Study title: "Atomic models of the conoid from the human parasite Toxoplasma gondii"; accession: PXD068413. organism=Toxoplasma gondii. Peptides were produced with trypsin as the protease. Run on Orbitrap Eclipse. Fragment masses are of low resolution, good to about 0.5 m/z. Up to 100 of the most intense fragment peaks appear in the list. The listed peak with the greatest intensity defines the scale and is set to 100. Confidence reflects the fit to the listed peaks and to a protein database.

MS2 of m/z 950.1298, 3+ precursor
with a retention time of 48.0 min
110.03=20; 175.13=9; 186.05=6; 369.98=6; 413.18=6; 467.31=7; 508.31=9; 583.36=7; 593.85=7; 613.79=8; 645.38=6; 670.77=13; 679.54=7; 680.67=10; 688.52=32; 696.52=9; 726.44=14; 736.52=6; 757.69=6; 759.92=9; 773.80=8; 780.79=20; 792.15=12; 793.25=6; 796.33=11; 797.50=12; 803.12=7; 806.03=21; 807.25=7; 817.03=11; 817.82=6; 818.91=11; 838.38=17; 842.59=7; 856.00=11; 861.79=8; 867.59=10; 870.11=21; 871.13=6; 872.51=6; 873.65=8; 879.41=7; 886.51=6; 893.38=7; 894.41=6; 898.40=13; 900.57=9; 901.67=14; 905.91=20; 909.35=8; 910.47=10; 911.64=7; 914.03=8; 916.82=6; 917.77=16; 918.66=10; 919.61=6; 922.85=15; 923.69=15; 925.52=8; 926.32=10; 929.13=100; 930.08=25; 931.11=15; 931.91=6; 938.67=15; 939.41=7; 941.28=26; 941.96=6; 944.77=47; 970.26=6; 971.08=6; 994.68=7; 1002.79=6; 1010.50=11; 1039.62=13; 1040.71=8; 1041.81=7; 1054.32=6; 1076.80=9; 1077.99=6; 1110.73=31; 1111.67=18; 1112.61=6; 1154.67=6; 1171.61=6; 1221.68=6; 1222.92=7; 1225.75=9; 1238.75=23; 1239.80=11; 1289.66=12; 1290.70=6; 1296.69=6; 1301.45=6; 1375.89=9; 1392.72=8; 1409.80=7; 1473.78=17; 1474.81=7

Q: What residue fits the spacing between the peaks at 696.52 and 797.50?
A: The gap equals 100.98 and corresponds to threonine (T), which has a residue mass of 101.05.

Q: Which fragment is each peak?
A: 175.13 is y1 +R; 413.18 is y3 +TH; 583.36 is y5 +VA; 696.52 is y6 +L; 797.50 is y7 +T; 925.52 is y8 +Q; 1039.62 is y9 +N; 1110.73 is y10 +A; 1238.75 is y11 +Q; 1375.89 is y12 +H; 688.52 is y12²⁺; 780.79 is y14²⁺ +AL; 838.38 is y15²⁺ +D; 186.05 is b2 +GQ; 1289.66 is b11; 1473.78 is b13 +AL; 806.03 is b14²⁺ +H; 870.11 is b15²⁺ +Q; 905.91 is b16²⁺ +A; 467.31 is y4-NH3; 1221.68 is y11-NH3; 110.03 is immonium H; 1040.71 is y9 13C; 1111.67 is y10 13C; 1239.80 is y11 13C; 1290.70 is b11 13C; 1474.81 is b13 13C

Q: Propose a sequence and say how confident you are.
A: GQVDDM[Oxidation]QRDIDALHQANQTLVATHR
Confidence in the match: 0.99
Not ruled out: -

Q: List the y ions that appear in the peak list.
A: y1, y3, y5, y6, y7, y8, y9, y10, y11, y12, y14 and y15.

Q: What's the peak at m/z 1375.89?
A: The peak at m/z 1375.89 is y12: the last 12 residues (HQANQTLVATHR), charge 1+.